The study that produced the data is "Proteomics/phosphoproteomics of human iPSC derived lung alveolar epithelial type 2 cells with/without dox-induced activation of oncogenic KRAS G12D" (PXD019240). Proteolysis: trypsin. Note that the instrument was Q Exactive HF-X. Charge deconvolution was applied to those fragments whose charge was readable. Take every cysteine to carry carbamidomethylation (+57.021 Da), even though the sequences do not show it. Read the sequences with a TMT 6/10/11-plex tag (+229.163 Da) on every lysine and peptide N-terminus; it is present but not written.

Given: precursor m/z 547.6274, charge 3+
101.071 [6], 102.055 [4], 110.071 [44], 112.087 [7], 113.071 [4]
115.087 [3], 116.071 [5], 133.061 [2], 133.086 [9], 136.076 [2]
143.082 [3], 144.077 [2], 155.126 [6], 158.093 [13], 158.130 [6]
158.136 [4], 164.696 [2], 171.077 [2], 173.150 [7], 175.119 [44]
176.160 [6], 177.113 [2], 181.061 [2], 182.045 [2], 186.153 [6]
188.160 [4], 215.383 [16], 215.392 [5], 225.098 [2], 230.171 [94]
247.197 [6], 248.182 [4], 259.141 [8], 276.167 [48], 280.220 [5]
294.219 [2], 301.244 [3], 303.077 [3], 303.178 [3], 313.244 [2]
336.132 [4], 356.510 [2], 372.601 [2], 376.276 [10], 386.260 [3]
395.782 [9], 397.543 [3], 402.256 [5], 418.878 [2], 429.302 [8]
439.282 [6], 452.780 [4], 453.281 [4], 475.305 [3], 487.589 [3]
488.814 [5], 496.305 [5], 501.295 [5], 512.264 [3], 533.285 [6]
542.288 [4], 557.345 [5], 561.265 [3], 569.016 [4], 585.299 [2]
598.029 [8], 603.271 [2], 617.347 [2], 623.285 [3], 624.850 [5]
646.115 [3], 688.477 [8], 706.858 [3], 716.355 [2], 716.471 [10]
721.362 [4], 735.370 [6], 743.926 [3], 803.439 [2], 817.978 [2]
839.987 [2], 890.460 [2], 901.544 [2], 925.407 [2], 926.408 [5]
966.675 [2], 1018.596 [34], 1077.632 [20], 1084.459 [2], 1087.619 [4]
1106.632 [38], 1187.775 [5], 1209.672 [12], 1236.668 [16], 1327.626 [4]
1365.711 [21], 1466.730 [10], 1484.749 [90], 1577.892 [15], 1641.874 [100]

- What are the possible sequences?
  KESTNSMETR
Est. probability: 99%

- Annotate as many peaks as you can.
  230.171 cleaved tag, 276.167 y2, 175.119 y1, 1018.596 b5, 1365.711 b8, 1236.668 b7, 158.093 y1-NH3, 716.471 b2, 688.477 a2, 259.141 y2-NH3, 112.087 imm R-NH3, 402.256 b3 2+, 1087.619 b6-H2O, 102.055 imm E, 452.780 b4 2+, 623.285 y5, 925.407 y8, 294.219 b1 2+

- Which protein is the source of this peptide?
  Prefoldin subunit 3 (VBP1, P61758), residues 95 to 104.